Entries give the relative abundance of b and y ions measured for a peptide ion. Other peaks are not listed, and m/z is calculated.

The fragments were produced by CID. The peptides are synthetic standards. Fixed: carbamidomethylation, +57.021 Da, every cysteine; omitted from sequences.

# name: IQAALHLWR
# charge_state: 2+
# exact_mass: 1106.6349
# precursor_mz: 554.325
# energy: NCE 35
175.119  4 (y1)
242.150  27 (b2)
306.174  1 (y4++)
313.187  15 (b3)
361.198  22 (y2)
362.716  3 (y5++)
384.224  12 (b4)
398.235  2 (y6++)
433.753  27 (y7++)
474.282  18 (y3)
497.308  21 (b5)
611.341  47 (y4)
634.367  11 (b6)
724.425  29 (y5)
747.451  15 (b7)
795.462  28 (y6)
866.500  100 (y7)
933.531  9 (b8)
994.558  3 (y8)

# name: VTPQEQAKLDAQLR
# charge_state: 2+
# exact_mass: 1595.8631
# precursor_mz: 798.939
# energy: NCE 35
487.299  13 (y4)
521.804  1 (y9++)
555.277  1 (b5)
586.325  1 (y10++)
602.326  5 (y5)
683.336  2 (b6)
698.881  100 (y12++)
715.410  8 (y6)
749.405  7 (y13++)
754.373  7 (b7)
843.505  5 (y7)
914.542  5 (y8)
995.552  2 (b9)
1042.600  4 (y9)
1110.579  6 (b10)
1171.643  4 (y10)
1396.754  2 (y12)

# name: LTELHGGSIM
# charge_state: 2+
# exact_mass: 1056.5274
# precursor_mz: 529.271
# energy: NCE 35
150.058  5 (y1)
215.139  17 (b2)
263.142  12 (y2)
297.666  3 (b5++)
326.177  7 (b6++)
344.182  4 (b3)
350.174  2 (y3)
398.203  7 (b8++)
407.196  19 (y4)
422.205  6 (y8++)
454.745  44 (b9++)
457.266  5 (b4)
464.217  11 (y5)
472.729  14 (y9++)
594.325  17 (b5)
601.276  13 (y6)
651.346  6 (b6)
708.367  7 (b7)
714.360  15 (y7)
795.400  34 (b8)
843.403  58 (y8)
908.484  100 (b9)
944.451  10 (y9)

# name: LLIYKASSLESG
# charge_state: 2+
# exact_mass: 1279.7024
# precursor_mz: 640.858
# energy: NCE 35
227.175  33 (b2)
292.114  15 (y3)
340.259  20 (b3)
395.247  3 (b7++)
405.198  7 (y4)
438.763  2 (b8++)
471.232  3 (y9++)
492.230  28 (y5)
495.305  7 (b9++)
503.323  18 (b4)
527.774  36 (y10++)
559.826  50 (b10++)
579.262  13 (y6)
584.316  14 (y11++)
603.342  100 (b11++)
631.418  71 (b5)
650.299  8 (y7)
702.455  17 (b6)
778.394  24 (y8)
789.487  57 (b7)
876.519  16 (b8)
941.457  65 (y9)
989.603  37 (b9)
1054.542  84 (y10)
1118.646  47 (b10)
1167.626  2 (y11)

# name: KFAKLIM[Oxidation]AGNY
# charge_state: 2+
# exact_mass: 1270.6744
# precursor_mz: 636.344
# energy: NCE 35
182.081  1 (y1)
276.171  9 (b2)
296.124  11 (y2)
347.208  12 (b3)
353.146  5 (y3)
424.183  22 (y4)
460.275  8 (b8++)
463.244  2 (y8++)
475.303  27 (b4)
488.786  13 (b9++)
545.807  100 (b10++)
571.218  50 (y5)
572.297  13 (y10++)
588.387  27 (b5)
684.302  27 (y6)
701.471  50 (b6)
797.386  12 (y7)
848.506  34 (b7)
919.543  17 (b8)
925.481  11 (y8)
976.565  22 (b9)
996.518  31 (y9)
1090.608  3 (b10)
1143.587  55 (y10)

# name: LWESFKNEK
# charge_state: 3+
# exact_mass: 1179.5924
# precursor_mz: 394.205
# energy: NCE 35
300.171  8 (b2)
376.701  5 (y6++)
441.222  46 (y7++)
516.245  1 (b4)
517.751  2 (b8++)
518.293  2 (y4)
534.261  100 (y8++)
752.394  3 (y6)

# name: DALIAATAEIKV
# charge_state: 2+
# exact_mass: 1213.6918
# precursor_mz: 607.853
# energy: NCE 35
246.181  20 (y2)
300.155  16 (b3)
359.265  6 (y3)
401.737  1 (y8++)
413.239  13 (b4)
458.279  5 (y9++)
484.277  26 (b5)
488.308  11 (y4)
514.821  2 (y10++)
549.314  100 (b11++)
550.340  5 (y11++)
555.314  55 (b6)
559.345  17 (y5)
656.361  13 (b7)
660.393  15 (y6)
727.398  11 (b8)
731.430  34 (y7)
802.467  41 (y8)
856.441  14 (b9)
915.551  7 (y9)
969.525  77 (b10)
1097.620  9 (b11)

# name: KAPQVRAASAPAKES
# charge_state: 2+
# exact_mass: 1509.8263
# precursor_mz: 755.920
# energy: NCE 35
297.192  8 (b3)
363.187  5 (y3)
434.225  5 (y4)
455.267  1 (b9++)
490.785  2 (b10++)
524.319  2 (b5)
531.277  39 (y5)
539.312  11 (b11++)
574.830  11 (b12++)
602.314  5 (y6)
607.828  2 (y12++)
638.878  66 (b13++)
656.354  100 (y13++)
680.420  4 (b6)
689.346  15 (y7)
691.873  29 (y14++)
703.399  81 (b14++)
822.494  10 (b8)
980.564  75 (b10)
987.522  5 (y10)
1077.616  17 (b11)
1148.653  11 (b12)
1214.649  1 (y12)
1311.702  7 (y13)
1382.739  2 (y14)

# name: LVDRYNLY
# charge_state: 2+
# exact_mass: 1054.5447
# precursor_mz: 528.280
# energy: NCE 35
182.081  7 (y1)
295.165  2 (y2)
381.201  5 (b6++)
437.743  100 (b7++)
761.394  4 (b6)
843.400  3 (y6)
874.478  12 (b7)

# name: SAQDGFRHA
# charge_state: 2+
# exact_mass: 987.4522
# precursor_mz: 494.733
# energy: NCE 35
159.076  4 (b2)
227.114  10 (y2)
287.135  5 (b3)
294.156  4 (y5++)
351.670  3 (y6++)
381.680  2 (b7++)
383.215  14 (y3)
402.162  43 (b4)
415.699  100 (y7++)
450.210  84 (b8++)
451.217  34 (y8++)
459.183  71 (b5)
530.283  11 (y4)
587.305  93 (y5)
606.252  2 (b6)
702.332  62 (y6)
762.353  23 (b7)
830.390  18 (y7)